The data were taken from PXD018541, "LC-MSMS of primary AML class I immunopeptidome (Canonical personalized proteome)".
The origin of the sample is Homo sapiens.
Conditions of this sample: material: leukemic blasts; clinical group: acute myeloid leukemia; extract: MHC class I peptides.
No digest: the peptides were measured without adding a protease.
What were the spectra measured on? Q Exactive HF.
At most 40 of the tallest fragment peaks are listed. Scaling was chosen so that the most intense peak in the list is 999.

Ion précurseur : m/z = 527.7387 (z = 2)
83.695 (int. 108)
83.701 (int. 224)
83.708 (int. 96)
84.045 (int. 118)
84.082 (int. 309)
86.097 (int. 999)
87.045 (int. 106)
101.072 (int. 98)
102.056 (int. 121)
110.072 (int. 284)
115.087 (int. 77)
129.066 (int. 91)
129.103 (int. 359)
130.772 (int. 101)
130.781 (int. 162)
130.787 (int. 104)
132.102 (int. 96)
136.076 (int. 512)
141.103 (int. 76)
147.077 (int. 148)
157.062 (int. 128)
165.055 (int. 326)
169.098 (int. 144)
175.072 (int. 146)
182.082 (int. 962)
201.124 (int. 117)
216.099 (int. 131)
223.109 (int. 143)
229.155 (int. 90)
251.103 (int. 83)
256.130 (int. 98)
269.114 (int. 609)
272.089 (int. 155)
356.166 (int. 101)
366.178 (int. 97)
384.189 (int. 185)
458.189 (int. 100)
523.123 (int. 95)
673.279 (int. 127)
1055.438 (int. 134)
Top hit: SSDPASQLSY (confident)
Precursor error: +1.3 ppm
Bond coverage: 5 of 9
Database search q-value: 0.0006
Protein match: Forkhead box protein M1 (FOXM1, Q08050)
Protein positions: 581-590
Observed mass: 1053.463 Da
Fragment annotation:
imm(Q-NH3) 84.045
imm(L/I) 86.097
imm(Q) 101.072
imm(Y) 136.076
int. PA-CO 141.103
a2 147.077
b2-H2O 157.062
int. PA 169.098
b2 175.072
y1 182.082
int. LS 201.124
int. SQ 216.099
y2-H2O 251.103
int. PAS 256.130
y2 269.114
b3-H2O 272.089
int. PASQ 384.189
b5 458.189
b7 673.279